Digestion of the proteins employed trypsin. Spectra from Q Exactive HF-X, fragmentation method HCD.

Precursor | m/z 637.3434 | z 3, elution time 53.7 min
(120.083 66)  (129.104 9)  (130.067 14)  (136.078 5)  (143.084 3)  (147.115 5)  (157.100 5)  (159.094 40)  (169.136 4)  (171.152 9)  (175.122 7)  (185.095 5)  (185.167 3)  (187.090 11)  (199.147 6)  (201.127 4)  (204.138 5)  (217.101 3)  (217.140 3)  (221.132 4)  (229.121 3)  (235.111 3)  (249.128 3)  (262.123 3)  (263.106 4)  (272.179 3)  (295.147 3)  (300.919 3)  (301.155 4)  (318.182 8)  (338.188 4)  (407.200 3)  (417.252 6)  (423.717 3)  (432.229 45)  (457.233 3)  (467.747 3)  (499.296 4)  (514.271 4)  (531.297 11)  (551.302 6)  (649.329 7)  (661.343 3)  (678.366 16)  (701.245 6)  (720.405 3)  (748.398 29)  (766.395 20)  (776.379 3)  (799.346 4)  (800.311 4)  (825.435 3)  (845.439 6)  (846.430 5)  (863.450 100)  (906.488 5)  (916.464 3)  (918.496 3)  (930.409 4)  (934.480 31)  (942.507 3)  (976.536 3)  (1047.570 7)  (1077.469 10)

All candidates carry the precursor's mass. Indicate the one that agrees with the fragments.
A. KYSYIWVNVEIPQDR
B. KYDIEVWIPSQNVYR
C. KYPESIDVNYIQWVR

Answer: B

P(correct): 99%
Identified fragments:
y1+ 175.122
y2+ 338.188
y4+ 551.302
y6+ 766.395
y7+ 863.450
y7++ 432.229
y8+ 976.536
b3+ 407.200
b5+ 649.329
b6+ 748.398
b7+ 934.480
b7++ 467.747
b8+ 1047.570
y7-H2O+ 845.439
y7-NH3+ 846.430
y7-NH3++ 423.717
b7-H2O+ 916.464
a6+ 720.405
a7+ 906.488
int PS-CO 157.100
int PS 185.095
int DI-CO 201.127
int DI 229.121
int DIEV 457.233
Y immonium 136.078
W immonium 159.094